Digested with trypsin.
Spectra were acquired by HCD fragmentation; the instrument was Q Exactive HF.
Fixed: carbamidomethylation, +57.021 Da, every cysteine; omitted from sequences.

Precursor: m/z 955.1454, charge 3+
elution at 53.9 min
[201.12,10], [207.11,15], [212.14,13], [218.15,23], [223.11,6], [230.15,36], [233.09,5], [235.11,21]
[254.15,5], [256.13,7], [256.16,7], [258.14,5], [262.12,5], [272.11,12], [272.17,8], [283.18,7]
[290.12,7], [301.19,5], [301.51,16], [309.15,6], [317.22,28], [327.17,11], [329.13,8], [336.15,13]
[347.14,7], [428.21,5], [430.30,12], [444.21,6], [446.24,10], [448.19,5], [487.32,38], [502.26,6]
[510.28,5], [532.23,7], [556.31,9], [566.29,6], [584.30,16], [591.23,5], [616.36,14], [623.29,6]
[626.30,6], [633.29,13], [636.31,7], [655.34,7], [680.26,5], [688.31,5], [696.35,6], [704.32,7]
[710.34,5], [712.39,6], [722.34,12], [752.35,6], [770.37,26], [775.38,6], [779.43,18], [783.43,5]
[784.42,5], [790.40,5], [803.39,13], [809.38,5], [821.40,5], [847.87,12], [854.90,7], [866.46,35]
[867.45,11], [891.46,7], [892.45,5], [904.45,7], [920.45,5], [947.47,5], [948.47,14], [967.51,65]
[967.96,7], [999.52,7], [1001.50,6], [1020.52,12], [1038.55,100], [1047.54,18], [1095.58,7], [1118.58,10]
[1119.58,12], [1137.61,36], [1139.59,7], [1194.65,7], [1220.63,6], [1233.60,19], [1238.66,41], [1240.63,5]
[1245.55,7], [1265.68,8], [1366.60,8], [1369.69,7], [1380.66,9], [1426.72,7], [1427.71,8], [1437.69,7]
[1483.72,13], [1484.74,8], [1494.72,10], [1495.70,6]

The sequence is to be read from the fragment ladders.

The precursor ion (m/z 955.1454, charge 3+) has a neutral mass of 2862.414 Da.

From a start of water plus a proton (19.018), the y ions read from the C-terminal end:
y2 218.15: +199.13 = perhaps A + K (order unknown)
y3 317.22: +99.07 = V
y4 430.30: +113.08 = L/I
y5 487.32: +57.02 = G
y6 616.36: +129.04 = E
y7 779.43: +163.07 = Y
y8 866.46: +87.03 = S
y9 967.51: +101.05 = T
y10 1038.55: +71.04 = A
y11 1137.61: +99.06 = V
y12 1238.66: +101.05 = T
y13 1369.69: +131.03 = M
y14 1426.72: +57.03 = G
The whole peptide (MH+) lies 1436.70 above the last y ion, matching an unread stretch

Stepping through the b ions from the N-terminus, beginning from a proton (1.007):
b2 235.11: +234.10 = perhaps A + Y, or F + S, or H + P (order unknown)
b3 336.15: +101.04 = T
b 790.40: +454.25 = an unread stretch
b 891.46: +101.06 = T
b 948.47: +57.01 = G
b 1047.54: +99.07 = V
b 1118.58: +71.04 = A
b 1233.60: +115.02 = D
b 1380.66: +147.06 = F
b 1437.69: +57.03 = G
b 1494.72: +57.03 = G

These singly charged ions give only part of the sequence: (234.10 Da)T(454.25 Da)TGVADFGGMTVATSYEGLV(199.13 Da). Any L could be I.

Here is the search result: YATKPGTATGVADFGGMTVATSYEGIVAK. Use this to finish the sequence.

- YA: calculated 234.100, observed 234.10
- KPGTA: calculated 454.254, observed 454.25
- AK: calculated 199.132, observed 199.13
The whole peptide comes to 2862.411 Da, against 2862.414 measured.

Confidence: near certain, 99%
Fragment annotation: [(201.12, "y2-NH3"), (207.11, "a2"), (212.14, "internal TK-H2O"), (218.15, "y2"), (230.15, "internal TK"), (233.09, "internal MT"), (235.11, "b2"), (256.13, "internal PGT"), (258.14, "internal TGV"), (262.12, "internal FGG"), (272.11, "internal GMT-H2O"), (283.18, "internal KPG"), (290.12, "internal GMT"), (301.19, "internal ATK"), (317.22, "y3"), (327.17, "internal PGTA"), (336.15, "b3"), (347.14, "internal GGMT"), (430.30, "y4"), (446.24, "b9++"), (487.32, "y5"), (616.36, "y6"), (710.34, "b15-H2O++"), (779.43, "y7"), (790.40, "b8"), (854.90, "b18-H2O++"), (866.46, "y8"), (891.46, "b9"), (904.45, "b19-H2O++"), (948.47, "b10"), (967.51, "y9"), (1020.52, "y10-H2O"), (1038.55, "y10"), (1047.54, "b11"), (1118.58, "b12"), (1119.58, "b12 13C"), (1137.61, "y11"), (1220.63, "y12-H2O"), (1233.60, "b13"), (1238.66, "y12"), (1369.69, "y13"), (1380.66, "b14"), (1426.72, "y14"), (1427.71, "y14 13C"), (1437.69, "b15"), (1483.72, "y15"), (1494.72, "b16")]